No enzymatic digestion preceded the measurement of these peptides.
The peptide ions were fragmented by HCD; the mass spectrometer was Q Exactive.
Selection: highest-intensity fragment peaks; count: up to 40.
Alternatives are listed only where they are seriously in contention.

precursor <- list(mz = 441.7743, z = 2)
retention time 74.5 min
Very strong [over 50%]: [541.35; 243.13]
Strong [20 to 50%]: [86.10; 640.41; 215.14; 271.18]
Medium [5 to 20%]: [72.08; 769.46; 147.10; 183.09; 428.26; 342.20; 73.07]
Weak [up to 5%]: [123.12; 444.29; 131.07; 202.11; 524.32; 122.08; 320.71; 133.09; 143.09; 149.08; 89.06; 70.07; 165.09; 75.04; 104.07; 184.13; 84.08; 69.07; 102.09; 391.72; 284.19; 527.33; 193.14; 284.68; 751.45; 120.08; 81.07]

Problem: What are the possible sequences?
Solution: IEVPGVRL
Chance of being right: 99%

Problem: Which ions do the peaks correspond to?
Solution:
m/z 70.07: P immonium
m/z 72.08: V immonium
m/z 86.10: L/I immonium
m/z 215.14: a2
m/z 243.13: b2
m/z 271.18: y5 2+
m/z 320.71: y6 2+
m/z 342.20: b3
m/z 444.29: y4
m/z 524.32: y5-NH3
m/z 541.35: y5
m/z 640.41: y6
m/z 751.45: b7
m/z 769.46: y7

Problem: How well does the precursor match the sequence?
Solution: The deviation from the calculated m/z of 441.7740 is +0.7 ppm.

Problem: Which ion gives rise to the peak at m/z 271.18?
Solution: m/z 271.18: y5 2+, the last 5 residues (PGVRL), charge 2+.

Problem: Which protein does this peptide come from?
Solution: VIP36-like protein (LMAN2L, Q9H0V9), residues 238 to 245.

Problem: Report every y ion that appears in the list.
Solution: y4, y5, y6 and y7.